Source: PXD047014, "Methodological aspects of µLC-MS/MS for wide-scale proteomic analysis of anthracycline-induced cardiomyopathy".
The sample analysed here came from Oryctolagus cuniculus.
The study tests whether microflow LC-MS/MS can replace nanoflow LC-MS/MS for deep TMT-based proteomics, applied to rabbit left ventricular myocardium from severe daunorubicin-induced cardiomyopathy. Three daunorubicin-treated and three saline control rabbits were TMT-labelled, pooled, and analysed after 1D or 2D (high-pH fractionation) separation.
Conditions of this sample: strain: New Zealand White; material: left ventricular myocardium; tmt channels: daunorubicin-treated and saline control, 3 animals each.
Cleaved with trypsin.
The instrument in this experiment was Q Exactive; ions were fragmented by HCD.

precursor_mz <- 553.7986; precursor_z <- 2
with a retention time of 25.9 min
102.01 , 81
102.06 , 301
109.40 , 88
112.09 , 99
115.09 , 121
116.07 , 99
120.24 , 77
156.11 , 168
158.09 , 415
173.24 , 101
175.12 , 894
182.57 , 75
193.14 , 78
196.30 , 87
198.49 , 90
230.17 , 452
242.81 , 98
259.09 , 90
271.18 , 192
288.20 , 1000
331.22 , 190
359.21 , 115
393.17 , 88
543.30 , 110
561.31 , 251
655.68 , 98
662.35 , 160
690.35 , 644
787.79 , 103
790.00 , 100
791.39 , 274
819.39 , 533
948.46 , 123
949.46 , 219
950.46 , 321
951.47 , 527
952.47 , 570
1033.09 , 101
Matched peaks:
102.06  imm. E
112.09  imm. R-NH3
158.09  y1-NH3
175.12  y1
230.17  intact tag
259.09  internal EE
271.18  y2-NH3
288.20  y2
331.22  a1
359.21  b1
543.30  b3-H2O
561.31  b3
662.35  a4
690.35  b4
791.39  a5
819.39  b5
Assignment: (tmt)-ETTEEIR
Chance of being right: 95%
Modifications: a TMT 6/10/11-plex tag on the N-terminus
Chemical formula: C43[13C]4H80N11[15N]O18
Calculated monoisotopic mass: 1105.5818 Da
Precursor mass error: +0.8 ppm
Matched intensity: 63%
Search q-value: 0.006
Order not shown by the fragments: none